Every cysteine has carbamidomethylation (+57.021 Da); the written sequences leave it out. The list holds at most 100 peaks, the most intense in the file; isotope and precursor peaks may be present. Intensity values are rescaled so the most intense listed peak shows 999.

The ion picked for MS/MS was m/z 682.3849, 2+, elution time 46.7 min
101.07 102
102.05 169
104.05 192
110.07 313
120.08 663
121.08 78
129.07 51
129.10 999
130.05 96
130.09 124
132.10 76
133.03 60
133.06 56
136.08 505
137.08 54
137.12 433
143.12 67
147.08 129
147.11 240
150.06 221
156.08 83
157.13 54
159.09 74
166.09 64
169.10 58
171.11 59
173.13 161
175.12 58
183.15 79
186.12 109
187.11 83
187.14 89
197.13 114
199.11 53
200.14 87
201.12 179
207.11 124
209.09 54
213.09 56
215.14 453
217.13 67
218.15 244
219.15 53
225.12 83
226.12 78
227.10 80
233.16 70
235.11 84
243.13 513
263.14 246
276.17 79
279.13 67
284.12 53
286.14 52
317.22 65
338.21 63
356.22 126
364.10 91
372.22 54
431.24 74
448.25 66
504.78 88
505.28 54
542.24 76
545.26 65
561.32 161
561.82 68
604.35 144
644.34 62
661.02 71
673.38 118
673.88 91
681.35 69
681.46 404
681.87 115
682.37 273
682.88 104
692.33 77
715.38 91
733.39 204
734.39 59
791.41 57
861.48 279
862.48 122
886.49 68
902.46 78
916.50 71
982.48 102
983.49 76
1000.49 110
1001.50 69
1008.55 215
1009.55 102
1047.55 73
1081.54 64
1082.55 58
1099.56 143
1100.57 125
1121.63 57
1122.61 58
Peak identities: y1 +K (147.11), y2 +A (218.15), y3 +V (317.22), y4 +M (448.25), y6 +GV (604.35), y7 +E (733.39), y8 +K (861.48), y8²⁺ (431.24), y9 +F (1008.55), y9²⁺ (504.78), y10 +L (1121.63), y10²⁺ (561.32), b2 +EL (243.13), b3 +L (356.22), b8 (916.50), b9 +M (1047.55), y1-H2O (129.10), y1-NH3 (130.09), y2-H2O (200.14), y2-NH3 (201.12), y7-H2O (715.38), b2-H2O (225.12), b3-H2O (338.21), a1 (102.05), a2 (215.14), p-H2O²⁺ (673.38), internal EGV (286.14), imm. M (104.05), imm. F (120.08), imm. F iso1 (121.08), y2 iso1 (219.15), y9²⁺ iso1 (505.28), y10²⁺ iso1 (561.82), p-H2O²⁺ iso1 (673.88), y7 iso1 (734.39), y9 iso1 (1009.55)
Best match: ELLFKEGVMVAK, probability 99%
Theoretical neutral mass: 1362.7581 Da | Share of listed intensity explained: 48%

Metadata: The sample derives from Homo sapiens. Experimental condition: material: cell lysate; method: SILAC, Q Exactive; silac pair: MCF-10A vs MCF-7. Fragmentation mode: HCD.